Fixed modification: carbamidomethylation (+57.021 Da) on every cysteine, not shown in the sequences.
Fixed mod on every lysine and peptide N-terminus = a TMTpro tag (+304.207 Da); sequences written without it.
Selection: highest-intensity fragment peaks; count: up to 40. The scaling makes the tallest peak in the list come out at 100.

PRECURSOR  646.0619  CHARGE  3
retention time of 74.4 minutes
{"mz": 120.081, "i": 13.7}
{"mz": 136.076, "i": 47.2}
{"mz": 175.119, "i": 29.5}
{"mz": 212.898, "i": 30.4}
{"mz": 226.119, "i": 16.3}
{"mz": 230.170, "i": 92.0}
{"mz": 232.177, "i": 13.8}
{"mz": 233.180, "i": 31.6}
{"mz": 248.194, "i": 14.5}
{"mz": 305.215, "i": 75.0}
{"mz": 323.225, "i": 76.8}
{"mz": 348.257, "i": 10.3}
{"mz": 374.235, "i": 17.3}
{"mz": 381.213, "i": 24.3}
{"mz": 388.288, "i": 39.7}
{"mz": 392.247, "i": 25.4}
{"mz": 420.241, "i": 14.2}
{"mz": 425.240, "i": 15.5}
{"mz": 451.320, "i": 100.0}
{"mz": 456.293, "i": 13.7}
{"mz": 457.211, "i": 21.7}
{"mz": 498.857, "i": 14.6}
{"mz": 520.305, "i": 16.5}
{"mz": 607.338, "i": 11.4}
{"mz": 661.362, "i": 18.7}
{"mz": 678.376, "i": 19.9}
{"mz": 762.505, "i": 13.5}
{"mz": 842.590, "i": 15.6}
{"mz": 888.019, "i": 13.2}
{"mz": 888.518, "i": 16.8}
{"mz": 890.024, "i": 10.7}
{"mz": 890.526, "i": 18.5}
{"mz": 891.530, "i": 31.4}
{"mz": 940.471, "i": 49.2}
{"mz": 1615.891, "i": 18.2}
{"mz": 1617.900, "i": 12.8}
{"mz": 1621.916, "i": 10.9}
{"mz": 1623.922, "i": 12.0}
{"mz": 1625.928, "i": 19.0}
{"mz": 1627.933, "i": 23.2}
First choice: SQSAFDLKK (99%)
PTMs: only the fixed ones; Elemental formula: C69[13C]21H149N15[15N]6O24; Explained intensity: 30%; Species: Mus musculus; Precursor neutral mass: 1935.164 Da; Order not shown by the fragments: F5-D6, L7-K8
Labelled peaks:
{"mz": 120.081, "i": 13.7} imm F
{"mz": 136.076, "i": 47.2} unassigned
{"mz": 175.119, "i": 29.5} unassigned
{"mz": 212.898, "i": 30.4} unassigned
{"mz": 226.119, "i": 16.3} unassigned
{"mz": 230.170, "i": 92.0} unassigned
{"mz": 232.177, "i": 13.8} unassigned
{"mz": 233.180, "i": 31.6} unassigned
{"mz": 248.194, "i": 14.5} unassigned
{"mz": 305.215, "i": 75.0} intact tag
{"mz": 323.225, "i": 76.8} unassigned
{"mz": 348.257, "i": 10.3} unassigned
{"mz": 374.235, "i": 17.3} unassigned
{"mz": 381.213, "i": 24.3} unassigned
{"mz": 388.288, "i": 39.7} unassigned
{"mz": 392.247, "i": 25.4} b1
{"mz": 420.241, "i": 14.2} unassigned
{"mz": 425.240, "i": 15.5} unassigned
{"mz": 451.320, "i": 100.0} y1
{"mz": 456.293, "i": 13.7} unassigned
{"mz": 457.211, "i": 21.7} unassigned
{"mz": 498.857, "i": 14.6} y3 2+
{"mz": 520.305, "i": 16.5} b2
{"mz": 607.338, "i": 11.4} b3
{"mz": 661.362, "i": 18.7} unassigned
{"mz": 678.376, "i": 19.9} b4
{"mz": 762.505, "i": 13.5} unassigned
{"mz": 842.590, "i": 15.6} unassigned
{"mz": 888.019, "i": 13.2} unassigned
{"mz": 888.518, "i": 16.8} unassigned
{"mz": 890.024, "i": 10.7} unassigned
{"mz": 890.526, "i": 18.5} unassigned
{"mz": 891.530, "i": 31.4} unassigned
{"mz": 940.471, "i": 49.2} b6
{"mz": 1615.891, "i": 18.2} unassigned
{"mz": 1617.900, "i": 12.8} unassigned
{"mz": 1621.916, "i": 10.9} unassigned
{"mz": 1623.922, "i": 12.0} unassigned
{"mz": 1625.928, "i": 19.0} unassigned
{"mz": 1627.933, "i": 23.2} unassigned

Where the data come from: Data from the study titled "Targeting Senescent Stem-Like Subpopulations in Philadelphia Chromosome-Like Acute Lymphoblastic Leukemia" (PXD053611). The sample was obtained from Mus musculus. The sample: run type: fraction series; material: leukemia cells from xenograft; health: CRLF2-rearranged Ph-like B-cell acute lymphoblastic leukemia; treatment: ruxolitinib in vivo; extract: TiO2 phosphopeptide enrichment; mixed channels: ruxolitinib 0, 3, 7, 28, 56 days in two xenograft models; fraction: 18. The peptides result from digestion with trypsin. Fragmentation: HCD; instrument: Q Exactive HF.